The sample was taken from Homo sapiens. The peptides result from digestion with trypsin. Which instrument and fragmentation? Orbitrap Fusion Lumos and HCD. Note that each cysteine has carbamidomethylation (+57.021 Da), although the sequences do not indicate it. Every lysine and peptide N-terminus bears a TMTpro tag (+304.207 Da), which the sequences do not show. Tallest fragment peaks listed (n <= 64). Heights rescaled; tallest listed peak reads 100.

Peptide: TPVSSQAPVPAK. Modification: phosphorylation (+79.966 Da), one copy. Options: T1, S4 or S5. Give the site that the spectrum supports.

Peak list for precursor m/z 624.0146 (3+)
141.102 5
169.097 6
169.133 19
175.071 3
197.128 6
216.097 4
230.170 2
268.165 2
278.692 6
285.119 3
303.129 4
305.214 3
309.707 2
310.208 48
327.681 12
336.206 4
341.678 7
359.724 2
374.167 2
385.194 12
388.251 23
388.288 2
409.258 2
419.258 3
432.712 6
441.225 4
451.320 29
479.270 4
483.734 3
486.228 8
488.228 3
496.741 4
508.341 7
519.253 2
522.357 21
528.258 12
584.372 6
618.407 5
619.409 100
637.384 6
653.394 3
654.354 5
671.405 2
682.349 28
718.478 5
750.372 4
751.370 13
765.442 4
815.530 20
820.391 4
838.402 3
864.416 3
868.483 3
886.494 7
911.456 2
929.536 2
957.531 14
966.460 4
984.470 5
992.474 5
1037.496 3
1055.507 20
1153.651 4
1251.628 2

Looking at b1 at 486.228 and b3 at 682.349, the match is with T1, not with S4. Take b1 at 486.228 and b3 at 682.349: this evidence fits T1 and not S5. T1 is the site: T(+79.97)PVSSQAPVPAK.

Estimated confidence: 0.99
What each peak is: 451.320: y1 +K | 522.357: y2 +A | 619.409: y3 +P | 310.208: y3++ | 718.478: y4 +V | 815.530: y5 +P | 486.228: b1 +T(+79.97) | 682.349: b3 +PV | 984.470: b6 +SSQ | 1055.507: b7 +A | 1251.628: b9 +PV | 584.372: b3-H3PO4 | 671.405: b4-H3PO4 | 751.370: b4-H2O | 838.402: b5-H2O | 886.494: b6-H3PO4 | 966.460: b6-H2O | 957.531: b7-H3PO4 | 1037.496: b7-H2O | 1153.651: b9-H3PO4 | 654.354: a3 | 141.102: internal-AP-CO | 169.097: internal-AP | 169.133: internal-PV-CO | 175.071: internal-SS | 197.128: internal-PV | 216.097: internal-SQ | 268.165: internal-APV | 285.119: internal-SSQ-H2O | 303.129: internal-SSQ | 374.167: internal-SSQA | 305.214: cleaved tag